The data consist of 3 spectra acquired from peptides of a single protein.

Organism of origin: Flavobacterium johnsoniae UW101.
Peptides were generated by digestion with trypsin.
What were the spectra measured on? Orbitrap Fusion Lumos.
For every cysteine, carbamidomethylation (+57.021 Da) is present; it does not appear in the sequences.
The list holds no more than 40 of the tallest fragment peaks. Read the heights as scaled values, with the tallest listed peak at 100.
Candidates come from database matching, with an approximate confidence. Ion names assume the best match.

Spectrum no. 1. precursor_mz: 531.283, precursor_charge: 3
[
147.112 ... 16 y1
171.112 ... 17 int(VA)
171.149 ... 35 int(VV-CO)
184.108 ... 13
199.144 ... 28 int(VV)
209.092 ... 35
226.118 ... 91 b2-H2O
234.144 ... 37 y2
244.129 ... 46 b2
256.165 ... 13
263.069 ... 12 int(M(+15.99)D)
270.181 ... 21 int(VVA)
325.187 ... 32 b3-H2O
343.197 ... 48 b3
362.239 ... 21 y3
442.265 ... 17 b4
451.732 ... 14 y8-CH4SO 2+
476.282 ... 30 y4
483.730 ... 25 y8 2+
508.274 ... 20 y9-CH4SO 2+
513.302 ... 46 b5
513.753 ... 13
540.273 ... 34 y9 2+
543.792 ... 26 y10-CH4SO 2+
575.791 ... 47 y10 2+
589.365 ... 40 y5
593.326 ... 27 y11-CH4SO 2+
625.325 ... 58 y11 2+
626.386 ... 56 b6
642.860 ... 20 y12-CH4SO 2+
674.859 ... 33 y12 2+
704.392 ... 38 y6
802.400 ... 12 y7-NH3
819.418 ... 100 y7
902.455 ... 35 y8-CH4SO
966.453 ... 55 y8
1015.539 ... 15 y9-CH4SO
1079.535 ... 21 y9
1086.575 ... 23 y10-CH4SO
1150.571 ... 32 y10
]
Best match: DKVVALM(+15.99)DDLNKSK
Match confidence: 0.99

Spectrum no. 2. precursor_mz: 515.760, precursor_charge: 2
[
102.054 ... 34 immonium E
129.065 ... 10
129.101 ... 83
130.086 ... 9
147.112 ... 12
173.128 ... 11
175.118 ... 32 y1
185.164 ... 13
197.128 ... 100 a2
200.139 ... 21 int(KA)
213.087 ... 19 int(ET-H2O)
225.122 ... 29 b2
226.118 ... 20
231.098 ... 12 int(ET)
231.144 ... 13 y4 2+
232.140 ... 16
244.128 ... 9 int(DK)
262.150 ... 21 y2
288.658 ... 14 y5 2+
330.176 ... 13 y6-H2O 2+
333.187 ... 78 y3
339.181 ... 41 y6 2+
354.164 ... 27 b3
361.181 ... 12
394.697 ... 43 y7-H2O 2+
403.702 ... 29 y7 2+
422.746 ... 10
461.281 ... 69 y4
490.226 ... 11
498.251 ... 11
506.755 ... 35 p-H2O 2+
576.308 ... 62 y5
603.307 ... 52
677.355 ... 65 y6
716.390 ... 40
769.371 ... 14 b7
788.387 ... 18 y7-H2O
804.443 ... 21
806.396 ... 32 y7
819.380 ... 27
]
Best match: (-17.03)-QIETDKASR
Match confidence: 0.99

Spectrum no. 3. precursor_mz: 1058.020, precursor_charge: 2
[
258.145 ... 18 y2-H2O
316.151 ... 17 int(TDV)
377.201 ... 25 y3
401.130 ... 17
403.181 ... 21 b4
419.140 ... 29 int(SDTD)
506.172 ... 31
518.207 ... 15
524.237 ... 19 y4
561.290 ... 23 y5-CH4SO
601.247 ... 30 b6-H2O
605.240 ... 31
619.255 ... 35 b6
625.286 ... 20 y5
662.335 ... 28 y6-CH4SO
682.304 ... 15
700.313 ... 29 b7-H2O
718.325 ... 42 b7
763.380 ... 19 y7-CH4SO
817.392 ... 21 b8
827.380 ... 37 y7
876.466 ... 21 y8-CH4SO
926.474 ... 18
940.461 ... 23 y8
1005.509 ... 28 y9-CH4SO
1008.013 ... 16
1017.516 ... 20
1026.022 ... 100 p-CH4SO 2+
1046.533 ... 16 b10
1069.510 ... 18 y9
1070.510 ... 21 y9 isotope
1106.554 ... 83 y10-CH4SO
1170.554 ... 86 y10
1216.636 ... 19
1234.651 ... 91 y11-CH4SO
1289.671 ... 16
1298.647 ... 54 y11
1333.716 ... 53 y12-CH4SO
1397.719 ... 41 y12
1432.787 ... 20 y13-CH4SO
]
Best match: LSSDTDVVKTELTTTM(+15.99)TEK
Match confidence: 0.99

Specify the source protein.
Chromosome partitioning protein ParA (Fjoh_4571, A5FB50).

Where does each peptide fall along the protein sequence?
LSSDTDVVKTELTTTMTEK (33-51), DKVVALMDDLNKSK (84-97), QIETDKASR (187-195).

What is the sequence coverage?
Of 293 residues, they cover 42 (14%).